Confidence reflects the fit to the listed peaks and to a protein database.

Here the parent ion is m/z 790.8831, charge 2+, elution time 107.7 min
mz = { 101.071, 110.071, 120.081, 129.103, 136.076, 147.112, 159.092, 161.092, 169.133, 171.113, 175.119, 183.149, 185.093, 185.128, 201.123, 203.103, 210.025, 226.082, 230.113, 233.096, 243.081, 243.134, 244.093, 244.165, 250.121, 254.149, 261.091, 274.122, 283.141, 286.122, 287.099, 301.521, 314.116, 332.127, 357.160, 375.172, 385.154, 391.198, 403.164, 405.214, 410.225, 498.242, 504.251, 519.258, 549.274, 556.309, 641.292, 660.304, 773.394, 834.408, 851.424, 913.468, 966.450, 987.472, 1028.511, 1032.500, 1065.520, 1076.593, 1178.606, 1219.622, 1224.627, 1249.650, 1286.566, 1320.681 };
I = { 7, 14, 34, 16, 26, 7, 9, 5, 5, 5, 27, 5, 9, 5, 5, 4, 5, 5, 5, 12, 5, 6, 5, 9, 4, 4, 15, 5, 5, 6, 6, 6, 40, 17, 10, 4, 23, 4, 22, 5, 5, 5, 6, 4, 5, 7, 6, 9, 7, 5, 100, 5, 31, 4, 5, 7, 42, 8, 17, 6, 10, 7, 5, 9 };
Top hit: not identified

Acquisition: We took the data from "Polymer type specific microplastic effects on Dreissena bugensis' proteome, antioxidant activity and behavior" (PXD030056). The sample material stems from Dreissena rostriformis bugensis. Recorded for this sample: material: digestive gland. Protease for the digest: trypsin. Instrument of acquisition: Q Exactive HF-X.